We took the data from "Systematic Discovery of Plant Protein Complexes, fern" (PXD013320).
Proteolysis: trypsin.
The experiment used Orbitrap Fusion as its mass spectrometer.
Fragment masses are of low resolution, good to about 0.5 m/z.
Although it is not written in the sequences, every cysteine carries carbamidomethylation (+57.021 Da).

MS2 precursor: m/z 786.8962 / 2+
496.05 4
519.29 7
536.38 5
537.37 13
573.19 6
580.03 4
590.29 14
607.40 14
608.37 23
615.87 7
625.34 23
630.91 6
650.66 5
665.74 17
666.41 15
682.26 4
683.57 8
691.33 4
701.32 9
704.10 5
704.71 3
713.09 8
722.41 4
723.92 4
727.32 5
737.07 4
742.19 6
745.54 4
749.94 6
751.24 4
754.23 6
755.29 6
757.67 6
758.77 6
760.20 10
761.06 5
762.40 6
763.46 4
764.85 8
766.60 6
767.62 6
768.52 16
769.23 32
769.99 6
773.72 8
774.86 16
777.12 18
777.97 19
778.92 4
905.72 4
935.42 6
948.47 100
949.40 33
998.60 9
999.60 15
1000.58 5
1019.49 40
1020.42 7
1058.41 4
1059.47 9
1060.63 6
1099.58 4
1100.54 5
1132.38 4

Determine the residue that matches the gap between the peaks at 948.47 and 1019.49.
The separation is 71.02, consistent with alanine (A) at residue mass 71.04.

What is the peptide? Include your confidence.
{"GNAPTIAPPGQFM[+15.9949]QK": "very high, 98%"}

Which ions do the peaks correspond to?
{"948.47": "y8", "1019.49": "y9", "949.40": "y8 13C", "625.34": "b7", "608.37": "b7-NH3 or y11-H2O++", "777.97": "prec-H2O++", "665.74": "y12++", "607.40": "b7-H2O", "537.37": "b6-NH3", "701.32": "y13++", "1020.42": "y9 13C", "754.23": "y6", "536.38": "b6-H2O", "722.41": "b8"}

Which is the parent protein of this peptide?
Uncharacterized protein (KP509_07G075400, A0A8T2UC87), residues 122 to 136; it is shared, with other genes numbering 1.

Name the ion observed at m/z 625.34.
Assignment for m/z 625.34: b7, i.e. the first 7 residues (GNAPTIA), charge 1+.

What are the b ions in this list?
b7 and b8.